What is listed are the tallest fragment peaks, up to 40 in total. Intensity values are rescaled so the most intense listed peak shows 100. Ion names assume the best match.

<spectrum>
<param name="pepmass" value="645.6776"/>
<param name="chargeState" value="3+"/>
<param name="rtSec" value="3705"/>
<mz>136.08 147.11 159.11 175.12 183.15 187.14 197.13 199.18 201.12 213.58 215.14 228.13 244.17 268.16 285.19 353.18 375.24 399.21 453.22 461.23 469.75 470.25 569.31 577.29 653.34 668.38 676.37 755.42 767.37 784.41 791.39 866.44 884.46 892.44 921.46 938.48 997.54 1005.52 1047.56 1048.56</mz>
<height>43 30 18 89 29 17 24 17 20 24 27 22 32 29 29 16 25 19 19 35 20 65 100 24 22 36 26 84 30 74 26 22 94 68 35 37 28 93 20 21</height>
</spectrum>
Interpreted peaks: [(175.12, "y1"), (399.21, "y3"), (470.25, "y4"), (569.31, "y5"), (668.38, "y6"), (755.42, "y7"), (884.46, "y8"), (997.54, "y9"), (653.34, "b5"), (767.37, "b6"), (938.48, "b7"), (469.75, "b7++"), (453.22, "y4-NH3"), (866.44, "y8-H2O"), (921.46, "b7-NH3"), (461.23, "b7-NH3++"), (285.19, "internal K(carb)L")]
Likeliest peptide: TRFTFNK(carb)LESVVASHR
Estimated confidence: probable, 90%
Mods: carbamylation on K7
Formula: C85H135N27O25
Share of listed intensity explained: 51%
Backbone bonds with an ion: 10 of 15
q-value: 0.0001
Protein: Uncharacterized protein (DPMN_145644, A0A9D4J1D9)
Protein's organism: Dreissena polymorpha
Order not fixed by the main ion series: T1-F5, S14-H15

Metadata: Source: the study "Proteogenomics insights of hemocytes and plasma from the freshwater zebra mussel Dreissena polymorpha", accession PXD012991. organism=Dreissena polymorpha. The protease here was trypsin. Data were collected on Q Exactive.